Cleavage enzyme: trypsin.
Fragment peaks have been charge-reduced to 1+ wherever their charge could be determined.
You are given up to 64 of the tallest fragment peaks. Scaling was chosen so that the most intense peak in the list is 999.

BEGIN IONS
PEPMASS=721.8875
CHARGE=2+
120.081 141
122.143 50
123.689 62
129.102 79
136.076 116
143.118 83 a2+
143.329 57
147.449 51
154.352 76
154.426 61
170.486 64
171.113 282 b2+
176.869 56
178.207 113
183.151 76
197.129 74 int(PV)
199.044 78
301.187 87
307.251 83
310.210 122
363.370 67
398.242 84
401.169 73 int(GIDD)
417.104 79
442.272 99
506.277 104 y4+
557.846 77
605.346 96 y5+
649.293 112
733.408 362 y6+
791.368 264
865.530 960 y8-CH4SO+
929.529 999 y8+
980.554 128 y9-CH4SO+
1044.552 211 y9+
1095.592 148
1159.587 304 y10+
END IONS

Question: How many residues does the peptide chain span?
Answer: Its length is 13 residues.

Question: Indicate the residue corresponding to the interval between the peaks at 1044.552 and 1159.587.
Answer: The gap is 115.035, which matches aspartate (D), residue mass 115.027.

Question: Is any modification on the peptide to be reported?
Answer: The answer is yes: oxidation on M11.

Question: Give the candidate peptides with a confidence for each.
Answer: LGIDDPVQVLM[+15.9949]AR [very strong, 99%]

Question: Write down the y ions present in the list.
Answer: y4, y5, y6, y8, y9 and y10.

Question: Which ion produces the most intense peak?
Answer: m/z 929.529: y8+, the last 8 residues (PVQVLMAR), charge 1+.

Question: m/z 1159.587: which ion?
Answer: The peak at m/z 1159.587 is y10+: the last 10 residues (DDPVQVLMAR), charge 1+.